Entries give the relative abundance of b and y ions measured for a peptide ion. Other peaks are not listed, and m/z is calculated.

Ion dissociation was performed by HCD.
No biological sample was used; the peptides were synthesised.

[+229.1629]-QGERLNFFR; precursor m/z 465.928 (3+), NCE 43
120.081 (I=100) = immonium F
175.119 (I=58) = y1
235.132 (I=1) = y3++
322.187 (I=14) = y2
350.701 (I=12) = b4++
358.229 (I=23) = b1
407.243 (I=4) = b5++
415.250 (I=23) = b2
426.746 (I=7) = y6++
464.264 (I=27) = b6++
469.256 (I=16) = y3
519.778 (I=4) = y8++
537.798 (I=4) = b7++
544.293 (I=21) = b3
583.299 (I=25) = y4
611.333 (I=5) = b8++
696.383 (I=14) = y5
927.521 (I=2) = b6
1038.548 (I=1) = y8

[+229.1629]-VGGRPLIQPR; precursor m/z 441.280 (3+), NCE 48
175.119 (I=100) = y1
272.172 (I=76) = y2
300.195 (I=26) = b4++
329.239 (I=64) = b1
348.721 (I=17) = b5++
386.260 (I=49) = b2
400.230 (I=21) = y3
405.263 (I=51) = b6++
443.282 (I=39) = b3
513.314 (I=57) = y4
626.398 (I=42) = y5
723.451 (I=56) = y6

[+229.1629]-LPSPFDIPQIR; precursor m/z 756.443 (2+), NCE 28
175.119 (I=7) = y1
343.254 (I=100) = b1
440.307 (I=1) = b2
493.277 (I=4) = y8++
513.314 (I=7) = y4
527.339 (I=5) = b3
585.319 (I=4) = y10++
626.398 (I=72) = y5
741.425 (I=4) = y6
886.487 (I=42) = b6
985.547 (I=3) = y8
999.571 (I=7) = b7
1072.579 (I=1) = y9
1169.631 (I=47) = y10
1224.683 (I=1) = b9
1337.767 (I=2) = b10